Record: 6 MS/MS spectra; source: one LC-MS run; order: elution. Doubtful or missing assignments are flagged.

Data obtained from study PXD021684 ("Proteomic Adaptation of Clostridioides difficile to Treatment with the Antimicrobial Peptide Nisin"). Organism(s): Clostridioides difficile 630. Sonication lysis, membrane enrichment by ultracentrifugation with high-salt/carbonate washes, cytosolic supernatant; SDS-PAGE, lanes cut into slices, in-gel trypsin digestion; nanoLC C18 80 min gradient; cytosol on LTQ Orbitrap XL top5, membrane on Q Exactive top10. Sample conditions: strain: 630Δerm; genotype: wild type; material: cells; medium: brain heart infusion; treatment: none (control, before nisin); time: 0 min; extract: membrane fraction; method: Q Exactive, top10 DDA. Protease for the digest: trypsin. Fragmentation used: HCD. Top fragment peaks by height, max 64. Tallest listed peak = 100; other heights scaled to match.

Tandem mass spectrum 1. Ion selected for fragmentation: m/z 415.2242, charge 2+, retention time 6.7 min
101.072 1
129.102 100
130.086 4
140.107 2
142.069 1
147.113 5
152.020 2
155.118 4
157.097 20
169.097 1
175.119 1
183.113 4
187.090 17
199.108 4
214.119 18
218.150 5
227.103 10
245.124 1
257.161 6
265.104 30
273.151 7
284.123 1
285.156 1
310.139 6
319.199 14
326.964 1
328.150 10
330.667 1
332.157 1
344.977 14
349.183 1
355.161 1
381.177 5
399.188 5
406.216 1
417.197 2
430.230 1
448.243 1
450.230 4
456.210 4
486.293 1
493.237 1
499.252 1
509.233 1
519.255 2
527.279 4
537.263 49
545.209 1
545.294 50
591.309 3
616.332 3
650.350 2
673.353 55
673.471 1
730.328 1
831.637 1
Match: GVGAPETAK, probability 0.99
PTMs: none
Chemical formula: C35H60N10O13
Bonds covered: 7 of 8
Neutral mass: 828.434 Da
Stretches of unproven order: G1-V2
Fragment ions: 147.113 is y1 +K, 218.150 is y2 +A, 319.199 is y3 +T, 448.243 is y4 +E, 545.294 is y5 +P, 273.151 is y5(2+), 616.332 is y6 +A, 673.353 is y7 +G, 157.097 is b2 +GV, 214.119 is b3 +G, 285.156 is b4 +A, 130.086 is y1-NH3, 430.230 is y4-H2O, 527.279 is y5-H2O, 493.237 is b6-H2O, 129.102 is a2, 257.161 is a4, 406.216 is parent-H2O(2+), 169.097 is AP internal, 199.108 is PE-CO internal, 227.103 is PE internal, 310.139 is PET-H2O internal, 328.150 is PET internal, 355.161 is GAPE internal, 399.188 is APET internal

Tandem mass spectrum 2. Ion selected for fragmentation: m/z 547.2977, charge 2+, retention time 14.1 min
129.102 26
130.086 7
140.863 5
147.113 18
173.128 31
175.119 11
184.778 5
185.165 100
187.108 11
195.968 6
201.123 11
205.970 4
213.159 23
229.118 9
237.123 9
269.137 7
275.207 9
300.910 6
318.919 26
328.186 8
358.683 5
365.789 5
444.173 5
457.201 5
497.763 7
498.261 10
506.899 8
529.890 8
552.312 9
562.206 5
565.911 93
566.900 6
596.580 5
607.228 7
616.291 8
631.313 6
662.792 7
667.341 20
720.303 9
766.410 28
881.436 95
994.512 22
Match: VLDVDNYKK, probability 0.99
PTMs: none
Chemical formula: C49H80N12O16
Bonds covered: 7 of 8
Neutral mass: 1092.581 Da
Stretches of unproven order: N6-Y7
Fragment ions: 147.113 is y1 +K, 275.207 is y2 +K, 552.312 is y4 +NY, 667.341 is y5 +D, 766.410 is y6 +V, 881.436 is y7 +D, 994.512 is y8 +L, 497.763 is y8(2+), 213.159 is b2 +VL, 328.186 is b3 +D, 129.102 is y1-H2O, 130.086 is y1-NH3, 185.165 is a2, 201.123 is LD-CO internal, 229.118 is LD internal, 444.173 is DVDN internal

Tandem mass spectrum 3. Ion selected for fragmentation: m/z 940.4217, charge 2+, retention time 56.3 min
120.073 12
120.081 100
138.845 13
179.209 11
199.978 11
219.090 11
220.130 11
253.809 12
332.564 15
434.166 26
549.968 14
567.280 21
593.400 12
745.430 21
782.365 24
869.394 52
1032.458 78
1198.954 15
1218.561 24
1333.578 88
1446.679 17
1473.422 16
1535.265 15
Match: DGFNLDSVYSSQASFDK, probability 0.90
PTMs: none
Chemical formula: C82H118N20O31
Bonds covered: 7 of 16
Neutral mass: 1878.829 Da
Stretches of unproven order: D1-N4, S7-V8, S11-Q12, A13-K17
Fragment ions: 567.280 is y5, 782.365 is y7 +SQ, 869.394 is y8 +S, 1032.458 is y9 +Y, 1218.561 is y11 +SV, 1333.578 is y12 +D, 1446.679 is y13 +L, 434.166 is b4, 120.081 is imm F

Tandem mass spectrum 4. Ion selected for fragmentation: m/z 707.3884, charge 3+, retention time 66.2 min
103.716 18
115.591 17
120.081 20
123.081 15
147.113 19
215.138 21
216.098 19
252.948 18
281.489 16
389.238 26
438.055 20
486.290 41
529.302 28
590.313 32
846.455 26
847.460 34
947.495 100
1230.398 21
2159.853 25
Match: ITDLFISQAAITGESAIIEK, probability 0.45 or ITDLFISQAAITGESAILEK, probability 0.45
Mass alone cannot separate the I and L versions.
Neutral mass: 2119.143 Da
Fragment ions (first sequence): 147.113 is y1 +K, 389.238 is y3 +IE, 846.455 is y8, 947.495 is y9 +T, 215.138 is b2 +IT, 590.313 is b5 +DLF, 216.098 is SQ internal, 120.081 is imm F

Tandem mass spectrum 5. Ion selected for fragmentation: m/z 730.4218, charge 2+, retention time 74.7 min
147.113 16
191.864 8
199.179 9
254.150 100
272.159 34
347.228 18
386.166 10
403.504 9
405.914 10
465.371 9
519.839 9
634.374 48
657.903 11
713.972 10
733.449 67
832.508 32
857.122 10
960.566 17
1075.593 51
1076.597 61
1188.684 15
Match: GTLLDQVVSSITVK, probability 0.99
PTMs: none
Chemical formula: C64H114N16O22
Bonds covered: 8 of 13
Neutral mass: 1458.829 Da
Stretches of unproven order: G1-L3, S9-I11, T12-V13
Fragment ions: 147.113 is y1 +K, 347.228 is y3 +TV, 634.374 is y6 +SSI, 733.449 is y7 +V, 832.508 is y8 +V, 960.566 is y9 +Q, 1075.593 is y10 +D, 1188.684 is y11 +L, 272.159 is b3 +GTL, 254.150 is b3-H2O, 1076.597 is y10 iso1

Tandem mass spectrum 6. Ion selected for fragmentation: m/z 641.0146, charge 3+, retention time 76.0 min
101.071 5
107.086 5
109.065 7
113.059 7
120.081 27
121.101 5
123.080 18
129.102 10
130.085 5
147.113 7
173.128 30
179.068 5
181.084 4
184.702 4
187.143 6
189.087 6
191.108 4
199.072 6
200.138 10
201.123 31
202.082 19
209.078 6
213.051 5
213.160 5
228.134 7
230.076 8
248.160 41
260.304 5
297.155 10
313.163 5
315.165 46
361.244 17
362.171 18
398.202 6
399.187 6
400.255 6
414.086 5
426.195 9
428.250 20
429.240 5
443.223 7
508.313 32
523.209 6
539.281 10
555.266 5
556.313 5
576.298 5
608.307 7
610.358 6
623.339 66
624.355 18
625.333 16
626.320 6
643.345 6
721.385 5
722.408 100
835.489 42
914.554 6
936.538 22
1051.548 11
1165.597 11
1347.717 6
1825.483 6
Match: LSNLQSLNDTLVDFLTK, probability 0.99
PTMs: none
Chemical formula: C85H141N21O29
Bonds covered: 14 of 16
Neutral mass: 1920.022 Da
Stretches of unproven order: L1-S2, N8-D9
Fragment ions: 147.113 is y1 +K, 248.160 is y2 +T, 361.244 is y3 +L, 508.313 is y4 +F, 623.339 is y5 +D, 722.408 is y6 +V, 835.489 is y7 +L, 936.538 is y8 +T, 1165.597 is y10 +ND, 201.123 is b2 +LS, 315.165 is b3 +N, 428.250 is b4 +L, 556.313 is b5 +Q, 643.345 is b6 +S, 129.102 is y1-H2O, 130.085 is y1-NH3, 1347.717 is y12-H2O, 297.155 is b3-H2O, 539.281 is b5-NH3, 625.333 is b6-H2O, 626.320 is b6-NH3, 173.128 is a2, 400.255 is a4, 200.138 is NL-CO internal, 202.082 is SN internal, 213.160 is LV internal, 228.134 is NL internal, 230.076 is ND internal, 362.171 is VDF internal, 443.223 is SNLQ internal, 101.071 is imm Q, 120.081 is imm F